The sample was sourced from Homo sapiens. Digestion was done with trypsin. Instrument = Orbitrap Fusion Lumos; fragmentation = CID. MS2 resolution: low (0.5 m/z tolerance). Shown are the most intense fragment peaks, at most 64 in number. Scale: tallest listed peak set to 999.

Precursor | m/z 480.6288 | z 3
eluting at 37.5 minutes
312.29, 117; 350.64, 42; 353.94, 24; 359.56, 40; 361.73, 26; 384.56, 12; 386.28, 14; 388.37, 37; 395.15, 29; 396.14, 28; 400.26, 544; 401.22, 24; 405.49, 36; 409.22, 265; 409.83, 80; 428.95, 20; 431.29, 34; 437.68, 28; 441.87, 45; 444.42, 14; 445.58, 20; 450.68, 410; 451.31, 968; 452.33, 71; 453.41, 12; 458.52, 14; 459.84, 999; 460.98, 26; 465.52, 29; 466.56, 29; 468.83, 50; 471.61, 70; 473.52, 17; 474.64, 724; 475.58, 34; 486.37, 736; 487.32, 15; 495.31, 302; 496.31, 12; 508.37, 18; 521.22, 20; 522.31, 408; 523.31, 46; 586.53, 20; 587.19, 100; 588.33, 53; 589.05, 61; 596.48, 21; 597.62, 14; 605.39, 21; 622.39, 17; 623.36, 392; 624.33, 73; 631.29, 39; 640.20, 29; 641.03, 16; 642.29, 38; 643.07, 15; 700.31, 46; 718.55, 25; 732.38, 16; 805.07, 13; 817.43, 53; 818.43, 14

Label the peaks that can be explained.
312.29 y(3)++
361.73 y(4)++
400.26 b(5)-H2O++
409.22 b(5)++
450.68 b(6)-H2O++
451.31 y(1)
452.33 y(1) iso1
459.84 b(6)++
474.64 p-H2O+++
486.37 b(7)-H2O++
495.31 b(7)++
522.31 y(2)
523.31 y(2) iso1
605.39 y(3)-H2O
623.36 y(3)
624.33 y(3) iso1
631.29 b(3)
817.43 b(5)
818.43 b(5) iso1

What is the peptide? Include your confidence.
#1 [TMTpro]-TPQSVTAK[TMTpro] (near certain, 99%)

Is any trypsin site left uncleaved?
No missed cleavages.

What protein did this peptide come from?
Protein LYRIC (MTDH, Q86UE4), residues 143 to 150.